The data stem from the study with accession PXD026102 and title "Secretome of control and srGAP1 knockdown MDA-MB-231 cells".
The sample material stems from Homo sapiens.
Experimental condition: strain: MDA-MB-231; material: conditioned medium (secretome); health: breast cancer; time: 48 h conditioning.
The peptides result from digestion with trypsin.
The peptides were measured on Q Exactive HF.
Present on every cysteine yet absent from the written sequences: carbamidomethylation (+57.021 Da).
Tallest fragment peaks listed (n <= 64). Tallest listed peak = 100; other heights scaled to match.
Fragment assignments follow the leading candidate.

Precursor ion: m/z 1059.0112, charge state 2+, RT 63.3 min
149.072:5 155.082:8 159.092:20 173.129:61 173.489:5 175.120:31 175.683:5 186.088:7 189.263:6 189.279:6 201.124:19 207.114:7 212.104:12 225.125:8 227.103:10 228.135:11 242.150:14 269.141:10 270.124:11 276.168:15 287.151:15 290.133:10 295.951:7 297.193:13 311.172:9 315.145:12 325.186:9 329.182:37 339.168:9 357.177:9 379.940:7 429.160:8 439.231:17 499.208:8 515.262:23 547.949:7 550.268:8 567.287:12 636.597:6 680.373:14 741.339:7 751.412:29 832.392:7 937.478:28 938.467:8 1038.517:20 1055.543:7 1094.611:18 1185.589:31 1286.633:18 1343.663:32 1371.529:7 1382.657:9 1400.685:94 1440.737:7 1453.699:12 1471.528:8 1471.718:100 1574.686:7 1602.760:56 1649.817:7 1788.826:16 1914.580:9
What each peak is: 159.092 (imm. W), 173.129 (a2), 175.120 (y1), 186.088 (internal AGG), 201.124 (b2), 242.150 (internal LQ), 276.168 (y2), 287.151 (internal QW-CO), 311.172 (b3-H2O), 315.145 (internal QW), 329.182 (b3), 439.231 (y3), 515.262 (b4), 550.268 (y4-NH3), 567.287 (y4), 680.373 (y5), 751.412 (y6), 937.478 (y8), 1038.517 (y9), 1185.589 (y10), 1286.633 (y11), 1343.663 (y12), 1382.657 (y13-H2O), 1400.685 (y13), 1453.699 (y14-H2O), 1471.718 (y14), 1602.760 (y15), 1788.826 (y16)
Call: SLQWMAGGTFTGEALQYTR - firm, 99%
Theoretical neutral mass: 2116.0048 Da
Intensity explained: 72%
Bond coverage: 16 of 18
Protein: Collagen alpha-1(VI) chain (COL6A1, P12109)
Residues: 693-711
Protein's organism: Homo sapiens
Order not fixed by the main ion series: S1-L2, G12-E13